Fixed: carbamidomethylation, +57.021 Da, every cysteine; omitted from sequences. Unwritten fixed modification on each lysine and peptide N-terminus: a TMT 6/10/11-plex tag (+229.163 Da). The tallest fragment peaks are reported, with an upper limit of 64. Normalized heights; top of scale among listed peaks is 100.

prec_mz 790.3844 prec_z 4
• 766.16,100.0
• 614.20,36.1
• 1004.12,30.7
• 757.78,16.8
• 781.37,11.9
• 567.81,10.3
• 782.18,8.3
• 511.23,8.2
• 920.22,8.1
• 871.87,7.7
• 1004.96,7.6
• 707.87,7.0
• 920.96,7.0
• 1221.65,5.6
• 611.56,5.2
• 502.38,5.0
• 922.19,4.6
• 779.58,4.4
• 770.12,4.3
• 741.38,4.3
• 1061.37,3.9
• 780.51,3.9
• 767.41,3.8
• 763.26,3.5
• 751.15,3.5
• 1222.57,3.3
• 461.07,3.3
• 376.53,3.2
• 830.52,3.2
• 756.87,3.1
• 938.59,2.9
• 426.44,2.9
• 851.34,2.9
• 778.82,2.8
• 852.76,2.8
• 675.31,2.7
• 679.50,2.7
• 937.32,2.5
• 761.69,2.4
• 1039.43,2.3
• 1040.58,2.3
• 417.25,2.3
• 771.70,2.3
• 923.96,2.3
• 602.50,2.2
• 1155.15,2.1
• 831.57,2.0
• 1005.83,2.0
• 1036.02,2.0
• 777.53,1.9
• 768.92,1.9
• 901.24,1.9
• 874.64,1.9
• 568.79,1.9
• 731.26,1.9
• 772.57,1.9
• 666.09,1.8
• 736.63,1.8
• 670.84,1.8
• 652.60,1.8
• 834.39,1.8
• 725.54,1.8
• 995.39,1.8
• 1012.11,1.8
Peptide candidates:
* DYNASASTIS(+79.97)PPSSMEEDKFSK, probability 0.75
* DYNASAST(+79.97)ISPPSSMEEDKFSK, probability 0.10
* DYNASAS(+79.97)TISPPSSMEEDKFSK, probability 0.10
Same sequence; the site is what is uncertain.
From protein: Microtubule-associated protein 1B (Map1b, P14873)
Position in protein: 1195-1216
Protein's organism: Mus musculus
Measured neutral mass: 3157.508 Da
Peaks accounted for, taking the likeliest candidate:
871.87 → y11++
614.20 → y12+++
1004.12 → y13++
851.34 → b6
938.59 → b7
1039.43 → b8
757.78 → b12++
675.31 → b4-H2O
567.81 → b9-H2O++
1221.65 → b10-H3PO4
920.22 → y12++ or b7-H2O
766.16 → precursor-H3PO4++++
1222.57 → b10-H3PO4 iso1

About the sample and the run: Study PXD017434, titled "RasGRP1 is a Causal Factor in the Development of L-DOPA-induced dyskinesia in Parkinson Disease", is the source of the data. Source organism: Mus musculus. Sample conditions: material: striatum; treatment: L-DOPA; extract: phosphopeptide enrichment (Fe-NTA). Enzymatic digestion was performed using trypsin. The peptide ions were fragmented by CID; the mass spectrometer was Orbitrap Fusion. Expect fragment mass errors of up to 0.5 m/z.